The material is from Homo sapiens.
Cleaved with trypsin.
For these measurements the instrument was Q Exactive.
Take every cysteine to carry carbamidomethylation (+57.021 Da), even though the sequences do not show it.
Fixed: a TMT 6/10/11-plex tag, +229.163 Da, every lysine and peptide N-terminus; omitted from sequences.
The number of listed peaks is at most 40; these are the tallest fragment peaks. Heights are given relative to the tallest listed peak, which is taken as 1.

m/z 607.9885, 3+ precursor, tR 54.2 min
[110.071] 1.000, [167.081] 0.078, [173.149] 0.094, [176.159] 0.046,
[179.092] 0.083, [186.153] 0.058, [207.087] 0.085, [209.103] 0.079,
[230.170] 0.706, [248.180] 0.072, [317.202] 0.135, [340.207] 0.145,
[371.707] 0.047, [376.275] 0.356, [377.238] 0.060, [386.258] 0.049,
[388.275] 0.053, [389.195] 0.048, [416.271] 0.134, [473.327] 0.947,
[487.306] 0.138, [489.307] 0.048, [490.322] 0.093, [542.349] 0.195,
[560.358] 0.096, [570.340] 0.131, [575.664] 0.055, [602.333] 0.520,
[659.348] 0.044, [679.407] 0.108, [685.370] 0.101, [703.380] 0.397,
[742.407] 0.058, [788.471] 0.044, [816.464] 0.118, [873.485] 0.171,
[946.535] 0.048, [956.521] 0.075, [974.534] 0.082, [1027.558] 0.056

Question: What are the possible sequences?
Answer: SVADTLGTAHS[+79.9663]PK (very high, 99%)

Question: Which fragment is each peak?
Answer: Imm-H 110.071, internal-AH 209.103, tag ion 230.170, b1 317.202, y4-H3PO4^2+ 340.207, y1 376.275, a2 388.275, y4^2+ 389.195, b2 416.271, y2 473.327, b3 487.306, y3-H3PO4 542.349, b4 602.333, y4-H3PO4 679.407, b5-H2O 685.370, b5 703.380, a6 788.471, b6 816.464, b7 873.485, a8 946.535, b8-H2O 956.521, b8 974.534, b9-H2O 1027.558

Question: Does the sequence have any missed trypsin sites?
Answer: No site was missed.